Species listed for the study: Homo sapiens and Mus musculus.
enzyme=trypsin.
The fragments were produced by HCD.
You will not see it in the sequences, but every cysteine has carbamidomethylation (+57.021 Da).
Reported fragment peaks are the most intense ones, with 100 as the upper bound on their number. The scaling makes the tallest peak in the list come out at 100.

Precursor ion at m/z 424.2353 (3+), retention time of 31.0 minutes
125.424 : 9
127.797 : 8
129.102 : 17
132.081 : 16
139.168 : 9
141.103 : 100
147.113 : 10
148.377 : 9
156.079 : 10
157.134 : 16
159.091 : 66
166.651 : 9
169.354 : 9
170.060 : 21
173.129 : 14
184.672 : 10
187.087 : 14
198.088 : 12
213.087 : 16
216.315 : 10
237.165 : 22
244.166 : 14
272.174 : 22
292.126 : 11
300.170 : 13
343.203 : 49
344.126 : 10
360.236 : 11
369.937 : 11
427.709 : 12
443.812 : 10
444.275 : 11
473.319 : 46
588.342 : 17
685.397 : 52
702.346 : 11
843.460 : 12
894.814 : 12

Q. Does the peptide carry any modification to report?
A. No, none.

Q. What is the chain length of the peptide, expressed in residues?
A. Length: 11 residues.

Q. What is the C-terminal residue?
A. Lysine, K.

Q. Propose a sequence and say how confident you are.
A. IWQSAPDIGRK
Chance of being right: 0.99
Close rivals: nothing close

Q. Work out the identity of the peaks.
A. 147.113 y1+, 360.236 y3+, 473.319 y4+, 237.165 y4++, 588.342 y5+, 685.397 y6+, 343.203 y6++, 843.460 y8+, 300.170 b2+, 129.102 y1-H2O+, 272.174 a2+, 213.087 int. PD, 159.091 Imm-W

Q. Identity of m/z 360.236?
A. It is y3+ at m/z 360.236: the last 3 residues (GRK), charge 1+.

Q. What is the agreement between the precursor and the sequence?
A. Since the calculated m/z is 424.2349, the error works out to +0.9 ppm.

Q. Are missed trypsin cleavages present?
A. missed=1; after R10.